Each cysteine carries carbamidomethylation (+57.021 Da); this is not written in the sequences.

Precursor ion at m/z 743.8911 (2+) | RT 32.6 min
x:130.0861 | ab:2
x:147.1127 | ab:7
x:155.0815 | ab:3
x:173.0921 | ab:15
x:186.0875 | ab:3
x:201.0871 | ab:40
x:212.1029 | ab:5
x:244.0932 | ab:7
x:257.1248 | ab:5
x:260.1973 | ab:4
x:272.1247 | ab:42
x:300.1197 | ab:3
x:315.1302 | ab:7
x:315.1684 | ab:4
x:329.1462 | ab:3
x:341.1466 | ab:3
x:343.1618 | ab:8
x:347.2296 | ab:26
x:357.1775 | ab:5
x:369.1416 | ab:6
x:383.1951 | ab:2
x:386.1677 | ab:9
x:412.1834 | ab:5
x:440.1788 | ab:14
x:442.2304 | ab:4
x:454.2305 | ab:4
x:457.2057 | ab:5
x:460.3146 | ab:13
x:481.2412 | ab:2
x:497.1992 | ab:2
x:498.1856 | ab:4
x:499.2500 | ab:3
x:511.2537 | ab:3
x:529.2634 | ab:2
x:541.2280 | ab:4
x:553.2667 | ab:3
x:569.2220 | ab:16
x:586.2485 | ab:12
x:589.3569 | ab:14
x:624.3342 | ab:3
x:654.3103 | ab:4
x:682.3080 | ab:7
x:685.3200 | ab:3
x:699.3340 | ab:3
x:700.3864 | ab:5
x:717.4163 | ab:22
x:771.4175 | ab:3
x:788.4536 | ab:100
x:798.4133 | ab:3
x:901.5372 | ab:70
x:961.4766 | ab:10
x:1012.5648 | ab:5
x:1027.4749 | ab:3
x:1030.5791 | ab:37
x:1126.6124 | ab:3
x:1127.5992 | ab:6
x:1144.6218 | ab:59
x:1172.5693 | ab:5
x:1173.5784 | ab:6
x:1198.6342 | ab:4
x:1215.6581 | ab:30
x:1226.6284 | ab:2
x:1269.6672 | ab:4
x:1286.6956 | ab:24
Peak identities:
147.11  y1
260.20  y2
347.23  y3
460.31  y4
589.36  y5
717.42  y6
788.45  y7
901.54  y8
1030.58  y9
1144.62  y10
1215.66  y11
1286.70  y12
201.09  b2
272.12  b3
343.16  b4
457.21  b5
586.25  b6
699.33  b7
1027.47  b10
130.09  y1-NH3
700.39  y6-NH3
1012.56  y9-H2O
1126.61  y10-H2O
1127.60  y10-NH3
1198.63  y11-NH3
1269.67  y12-NH3
440.18  b5-NH3
569.22  b6-NH3
682.31  b7-NH3
173.09  a2
315.17  a4
186.09  int AN
244.09  int NE
257.12  int AAN
315.13  int ANE
329.15  int AQE
357.18  int NEI
386.17  int EAAN
442.23  int EIAQ
Best candidate: AEAANEIAQEISLK [secure, 99%]
Elemental formula: C63H107N17O24 | Theoretical neutral mass: 1485.7675 Da | Precursor mass error: +0.1 ppm | Explained intensity: 87% | Cleavages seen: 12 of 13 | Neutral mass: 1485.768 Da | Order not fixed by the main ion series: A1-E2

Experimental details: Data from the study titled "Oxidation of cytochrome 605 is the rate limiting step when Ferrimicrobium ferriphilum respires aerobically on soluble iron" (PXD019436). Taxonomy: Ferrimicrobium acidiphilum DSM 19497. Conditions of this sample: strain: DSM 19497; material: cells. The sample was digested using trypsin. Data were collected with HCD fragmentation on Orbitrap Fusion.